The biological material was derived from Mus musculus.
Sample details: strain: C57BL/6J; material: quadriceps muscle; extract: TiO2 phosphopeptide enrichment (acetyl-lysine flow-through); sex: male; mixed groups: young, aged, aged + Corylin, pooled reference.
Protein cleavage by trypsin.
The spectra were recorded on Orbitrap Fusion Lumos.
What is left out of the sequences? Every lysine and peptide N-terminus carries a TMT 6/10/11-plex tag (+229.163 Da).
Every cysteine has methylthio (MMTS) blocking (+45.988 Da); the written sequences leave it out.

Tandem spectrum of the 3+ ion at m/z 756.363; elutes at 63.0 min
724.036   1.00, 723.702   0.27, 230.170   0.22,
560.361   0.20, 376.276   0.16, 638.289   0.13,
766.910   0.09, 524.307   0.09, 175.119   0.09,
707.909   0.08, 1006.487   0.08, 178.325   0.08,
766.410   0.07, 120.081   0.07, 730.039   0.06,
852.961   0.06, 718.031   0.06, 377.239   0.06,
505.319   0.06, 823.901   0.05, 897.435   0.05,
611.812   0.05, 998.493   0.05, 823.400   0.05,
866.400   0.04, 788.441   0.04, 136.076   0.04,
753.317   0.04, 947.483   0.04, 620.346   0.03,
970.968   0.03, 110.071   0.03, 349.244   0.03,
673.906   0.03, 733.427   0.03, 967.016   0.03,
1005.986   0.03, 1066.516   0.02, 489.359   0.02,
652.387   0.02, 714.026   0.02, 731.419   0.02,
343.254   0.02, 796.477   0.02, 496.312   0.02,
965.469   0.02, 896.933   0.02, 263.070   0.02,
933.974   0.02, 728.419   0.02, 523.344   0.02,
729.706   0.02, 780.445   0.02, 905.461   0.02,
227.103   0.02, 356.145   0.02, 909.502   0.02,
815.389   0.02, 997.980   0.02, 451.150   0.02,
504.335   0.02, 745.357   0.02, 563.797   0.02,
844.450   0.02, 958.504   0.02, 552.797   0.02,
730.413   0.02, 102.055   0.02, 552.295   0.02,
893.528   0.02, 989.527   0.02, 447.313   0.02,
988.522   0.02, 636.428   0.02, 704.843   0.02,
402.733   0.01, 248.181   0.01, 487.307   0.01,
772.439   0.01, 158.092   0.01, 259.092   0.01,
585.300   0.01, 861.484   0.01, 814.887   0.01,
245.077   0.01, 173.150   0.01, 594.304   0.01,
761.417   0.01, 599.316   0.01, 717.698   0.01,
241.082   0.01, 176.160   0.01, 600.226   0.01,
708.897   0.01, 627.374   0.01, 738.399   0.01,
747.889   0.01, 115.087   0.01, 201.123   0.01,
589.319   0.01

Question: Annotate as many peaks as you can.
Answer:
102.055: immonium E
120.081: immonium F
136.076: immonium Y
158.092: y(1)-NH3+
175.119: y(1)+
230.170: tag ion
349.244: a(1)+
377.239: b(1)+
496.312: a(2)+
524.307: b(2)+
552.295: b(8)-H3PO4++
552.797: b(8)-H3PO4++ M+1
611.812: y(10)++
638.289: y(5)+
704.843: y(12)++
708.897: b(11)-H3PO4++
723.702: precursor-H3PO4+++
753.317: y(6)+
761.417: b(5)-H3PO4+
766.410: b(12)-H3PO4++
766.910: b(12)-H3PO4++ M+1
823.400: y(15)-H3PO4++
823.901: y(15)-H3PO4++ M+1
866.400: y(7)+
896.933: b(13)++
947.483: b(7)-H3PO4+
965.469: y(8)+
1066.516: y(9)+

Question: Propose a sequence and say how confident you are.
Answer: FFPAS[Phospho]ADRTVIDYNGER - 0.99

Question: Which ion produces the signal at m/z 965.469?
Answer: mz=965.469; ion=y(8)+; description=the last 8 residues (VIDYNGER), charge 1+

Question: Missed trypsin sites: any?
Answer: The sequence shows 1: after R8.

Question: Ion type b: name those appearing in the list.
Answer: b1, b2 and b13.